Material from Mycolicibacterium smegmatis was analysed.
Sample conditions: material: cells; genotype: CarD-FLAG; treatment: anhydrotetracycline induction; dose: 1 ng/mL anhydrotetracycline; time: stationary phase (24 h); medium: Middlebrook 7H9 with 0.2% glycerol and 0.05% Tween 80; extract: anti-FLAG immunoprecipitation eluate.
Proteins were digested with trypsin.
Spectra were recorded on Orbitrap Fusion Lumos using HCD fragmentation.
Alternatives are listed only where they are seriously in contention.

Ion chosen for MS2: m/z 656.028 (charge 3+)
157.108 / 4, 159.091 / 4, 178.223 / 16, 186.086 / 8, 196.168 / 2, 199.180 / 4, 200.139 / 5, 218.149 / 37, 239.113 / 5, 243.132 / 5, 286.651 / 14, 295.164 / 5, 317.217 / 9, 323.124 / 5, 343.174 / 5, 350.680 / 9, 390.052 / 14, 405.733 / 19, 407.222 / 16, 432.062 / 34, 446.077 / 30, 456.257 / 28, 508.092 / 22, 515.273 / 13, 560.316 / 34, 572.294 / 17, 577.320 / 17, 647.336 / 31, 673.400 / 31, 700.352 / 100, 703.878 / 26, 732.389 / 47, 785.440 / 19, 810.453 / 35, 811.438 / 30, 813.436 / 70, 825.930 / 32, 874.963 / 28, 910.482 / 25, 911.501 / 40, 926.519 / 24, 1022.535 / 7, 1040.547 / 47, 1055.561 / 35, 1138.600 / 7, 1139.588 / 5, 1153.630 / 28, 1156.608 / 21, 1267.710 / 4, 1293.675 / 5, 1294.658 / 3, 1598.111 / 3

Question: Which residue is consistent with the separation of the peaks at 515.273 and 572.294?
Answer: Observed 57.021, residue mass 57.021, matched to glycine (G).

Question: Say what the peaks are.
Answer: y_2+ 218.149, y_3+ 317.217, y_5+ 560.316, y_6+ 673.400, y_7+ 810.453, y_7++ 405.733, y_8+ 911.501, y_8++ 456.257, y_9+ 1040.547, y_10+ 1153.630, y_10++ 577.320, b_4+ 515.273, b_5+ 572.294, b_5++ 286.651, b_6+ 700.352, b_6++ 350.680, b_7+ 813.436, b_7++ 407.222, b_8+ 926.519, b_9+ 1055.561, b_10+ 1156.608, b_11+ 1293.675, b_11++ 647.336, b_12++ 703.878, b_13++ 732.389, b_15++ 874.963, b_16++ 910.482, y_2-H2O+ 200.139, y_9-H2O+ 1022.535, b_10-H2O+ 1138.600, b_10-NH3+ 1139.588, a_7+ 785.440, internal GQ 186.086, internal TH 239.113, internal LE 243.132, internal GWV 343.174, imm. W 159.091

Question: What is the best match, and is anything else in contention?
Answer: RMNIGQILETHLGWVAK
Certainty: confident, 99%
Competing matches: none found